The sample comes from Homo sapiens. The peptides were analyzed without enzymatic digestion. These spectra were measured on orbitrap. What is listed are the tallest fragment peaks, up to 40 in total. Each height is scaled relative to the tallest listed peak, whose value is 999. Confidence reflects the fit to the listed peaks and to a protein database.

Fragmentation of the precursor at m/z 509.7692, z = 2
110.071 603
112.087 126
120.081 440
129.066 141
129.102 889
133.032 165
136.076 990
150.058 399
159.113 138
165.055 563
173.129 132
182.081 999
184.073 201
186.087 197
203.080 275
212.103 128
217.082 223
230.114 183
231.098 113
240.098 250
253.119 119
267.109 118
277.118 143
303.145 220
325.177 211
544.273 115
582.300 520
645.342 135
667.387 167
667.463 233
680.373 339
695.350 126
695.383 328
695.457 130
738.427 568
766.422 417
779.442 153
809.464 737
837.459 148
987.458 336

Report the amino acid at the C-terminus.
That is tyrosine (Y).

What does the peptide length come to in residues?
9 residues in total.

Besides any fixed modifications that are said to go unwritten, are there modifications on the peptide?
Yes; cyclisation to pyroglutamate on the N-terminus.

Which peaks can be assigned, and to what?
112.087 -> imm(R-NH3) | 136.076 -> imm(Y) | 182.081 -> y1 | 212.103 -> a2 | 240.098 -> b2 | 253.119 -> y2 | 582.300 -> b5 | 667.387 -> a6 | 680.373 -> y6 | 695.383 -> b6 | 738.427 -> a7 | 766.422 -> b7 | 779.442 -> y7 | 809.464 -> a8 | 837.459 -> b8

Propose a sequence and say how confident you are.
* [-17.0265]-QQVSRIAAY | firm, 99%

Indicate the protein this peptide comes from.
Ragulator complex protein LAMTOR1 (LAMTOR1, Q6IAA8), residues 130 to 138.

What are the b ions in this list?
b2, b5, b6, b7 and b8.

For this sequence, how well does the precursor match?
m/z calculated: 509.7694. Resulting error: -0.5 ppm.

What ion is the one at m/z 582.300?
The ion at m/z 582.300 is b5, corresponding to the first 5 residues (QQVSR), charge 1+.